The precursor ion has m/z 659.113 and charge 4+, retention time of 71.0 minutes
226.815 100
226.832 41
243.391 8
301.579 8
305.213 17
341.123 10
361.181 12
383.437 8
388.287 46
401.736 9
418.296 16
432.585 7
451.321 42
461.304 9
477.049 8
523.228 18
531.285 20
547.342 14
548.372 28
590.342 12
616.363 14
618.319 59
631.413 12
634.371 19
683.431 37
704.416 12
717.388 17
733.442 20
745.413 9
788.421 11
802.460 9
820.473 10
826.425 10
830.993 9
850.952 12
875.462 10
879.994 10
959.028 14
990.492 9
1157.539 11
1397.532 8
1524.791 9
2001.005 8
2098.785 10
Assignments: 361.18 is y3 +ADR; 531.29 is y5 +GI; 618.32 is y6 +S; 717.39 is y7 +V; 788.42 is y8 +A; 875.46 is y9 +S; 990.49 is y10 +D; 850.95 is y13²⁺ +K(+304.21)YD; 418.30 is b1 +(+304.21)-I; 547.34 is b2 +E; 634.37 is b3 +S; 733.44 is b4 +V; 820.47 is b5 +S; 683.43 is b7²⁺ +LK(+304.21); 879.99 is b10²⁺ +YDD; 959.03 is b12²⁺ +SA; 616.36 is b3-H2O; 802.46 is b5-H2O; 826.43 is int. K(+304.21)YDD; 305.21 is tag ion
Putative IDs: {"(+304.21)-IESVSLK(+304.21)YDDSAVSGIADR": "99%"}
Mods: a TMTpro tag on the N-terminus and a TMTpro tag on K7
Bond coverage: 14 of 18
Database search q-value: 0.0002
From protein: EF-hand domain-containing protein (Bd2723, Q6MJP7)
Location: 334-352
Organism: Bdellovibrio bacteriovorus
Neutral mass: 2632.423 Da

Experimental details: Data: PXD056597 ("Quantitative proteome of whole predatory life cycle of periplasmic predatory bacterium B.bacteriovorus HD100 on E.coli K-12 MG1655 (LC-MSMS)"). Source species: Bdellovibrio bacteriovorus HD100. Experimental condition: strain: HD100 and K-12 MG1655; material: cell pellet; genotype: wild type; medium: Ca/HEPES buffer. Proteins were subjected to digestion with trypsin. What were the spectra measured on? Orbitrap Fusion Lumos.